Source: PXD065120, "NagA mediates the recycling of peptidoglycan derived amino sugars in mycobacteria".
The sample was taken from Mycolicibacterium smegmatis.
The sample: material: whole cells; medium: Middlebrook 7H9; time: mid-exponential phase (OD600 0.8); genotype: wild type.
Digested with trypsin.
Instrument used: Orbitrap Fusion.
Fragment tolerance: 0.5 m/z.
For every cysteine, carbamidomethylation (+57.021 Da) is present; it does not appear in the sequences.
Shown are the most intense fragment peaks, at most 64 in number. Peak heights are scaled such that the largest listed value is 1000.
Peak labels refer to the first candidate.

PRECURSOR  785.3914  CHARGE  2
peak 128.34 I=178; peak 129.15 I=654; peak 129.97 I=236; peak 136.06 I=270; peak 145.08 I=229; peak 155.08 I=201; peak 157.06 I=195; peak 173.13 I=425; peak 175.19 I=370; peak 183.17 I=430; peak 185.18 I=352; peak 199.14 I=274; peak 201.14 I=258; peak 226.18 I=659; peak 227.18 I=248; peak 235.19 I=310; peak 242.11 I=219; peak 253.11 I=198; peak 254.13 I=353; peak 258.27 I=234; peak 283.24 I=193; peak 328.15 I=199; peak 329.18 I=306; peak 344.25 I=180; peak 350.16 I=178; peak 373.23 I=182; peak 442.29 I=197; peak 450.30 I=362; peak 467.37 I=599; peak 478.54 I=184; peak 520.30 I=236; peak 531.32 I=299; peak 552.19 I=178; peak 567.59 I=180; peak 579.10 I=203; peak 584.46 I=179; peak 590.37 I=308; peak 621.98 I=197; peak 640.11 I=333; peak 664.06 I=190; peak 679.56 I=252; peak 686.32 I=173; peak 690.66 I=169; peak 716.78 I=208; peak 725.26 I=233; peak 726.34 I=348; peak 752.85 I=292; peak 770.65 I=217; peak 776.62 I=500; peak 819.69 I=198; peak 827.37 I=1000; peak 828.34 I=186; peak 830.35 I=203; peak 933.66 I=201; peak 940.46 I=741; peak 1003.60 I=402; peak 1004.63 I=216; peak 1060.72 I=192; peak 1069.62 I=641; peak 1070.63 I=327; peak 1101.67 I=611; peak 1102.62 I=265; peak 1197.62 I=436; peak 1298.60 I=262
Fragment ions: 157.06 [y1-H2O] | 173.13 [a2] | 175.19 [y1] | 183.17 [b2-H2O] | 201.14 [b2] | 254.13 [b3-H2O] | 373.23 [b4] | 450.30 [y4] | 726.34 [y6] | 776.62 [precursor-H2O²⁺] | 827.37 [y7] | 828.34 [y7+i] | 940.46 [y8] | 1069.62 [y9] | 1070.63 [y9+i] | 1197.62 [y10] | 1298.60 [y11]
Proposed sequence: VTATQEITFESTSR
Conf.: very high
Modifications: none
Calculated mass: 1568.7682 Da
Mass error: +0.0 ppm
Bonds covered: 9 of 13
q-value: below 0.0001
Protein match: 2-hydroxy-6-ketonona-2,4-dienedioic acid hydrolase (MSMEG_6037, A0R523)
Position in protein: 2-15
Taxon: Mycolicibacterium smegmatis
Residues whose order the peaks leave open: V1-T2, F9-E10, S11-S13